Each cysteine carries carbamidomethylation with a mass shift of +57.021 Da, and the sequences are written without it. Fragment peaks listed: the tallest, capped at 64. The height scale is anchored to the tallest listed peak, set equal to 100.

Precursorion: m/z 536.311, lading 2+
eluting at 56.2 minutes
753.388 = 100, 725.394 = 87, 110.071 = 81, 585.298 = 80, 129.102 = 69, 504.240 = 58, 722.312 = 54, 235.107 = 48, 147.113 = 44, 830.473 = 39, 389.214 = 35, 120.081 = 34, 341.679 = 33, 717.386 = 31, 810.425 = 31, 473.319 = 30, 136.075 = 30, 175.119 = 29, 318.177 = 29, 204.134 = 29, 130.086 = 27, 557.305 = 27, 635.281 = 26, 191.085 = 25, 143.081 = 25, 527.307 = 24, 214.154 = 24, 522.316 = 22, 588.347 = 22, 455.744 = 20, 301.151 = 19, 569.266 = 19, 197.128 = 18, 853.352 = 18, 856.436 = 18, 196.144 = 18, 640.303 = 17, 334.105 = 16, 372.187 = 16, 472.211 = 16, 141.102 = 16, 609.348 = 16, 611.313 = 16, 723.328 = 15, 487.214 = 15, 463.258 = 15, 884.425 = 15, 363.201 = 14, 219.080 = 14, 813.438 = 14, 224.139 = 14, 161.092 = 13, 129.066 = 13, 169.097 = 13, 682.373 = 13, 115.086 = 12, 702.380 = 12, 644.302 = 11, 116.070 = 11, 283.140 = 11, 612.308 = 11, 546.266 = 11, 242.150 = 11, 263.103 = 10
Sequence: QLLEDGIRK
Assignment confidence: high, 99%
Modified residues: none | Chemical formula: C46H82N14O15 | Matched intensity: 21% | Cleavages seen: 5 of 8 | Protein match: WASH complex subunit 5 (Washc5, Q8C2E7) | Protein positions: 704-712 | Protein's organism: Mus musculus | Order taken from the database: Q1-L2, G6-R8
Fragment matches: y1-H2O 129.10; y1-NH3 130.09; y1 147.11; a2 214.15; b2-H2O 224.14; b2 242.15; b8(2+) 463.26; y4 473.32; precursor-H2O(2+) 527.31; y5 588.35; y6 717.39; y7-NH3 813.44; y7 830.47
Probably co-isolated: LGREEPAMSMDANGK, 3+, precursor 535.92. Ions: y2 204.13; y3 318.18; y4 389.21; y5 504.24; b5 585.30; y6 635.28; y7 722.31; b7 753.39; y8 853.35; b8 884.43

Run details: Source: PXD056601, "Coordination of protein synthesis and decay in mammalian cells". Sample organism: Mus musculus. The protease used was trypsin. MS/MS on Orbitrap Exploris 480, fragmentation by HCD.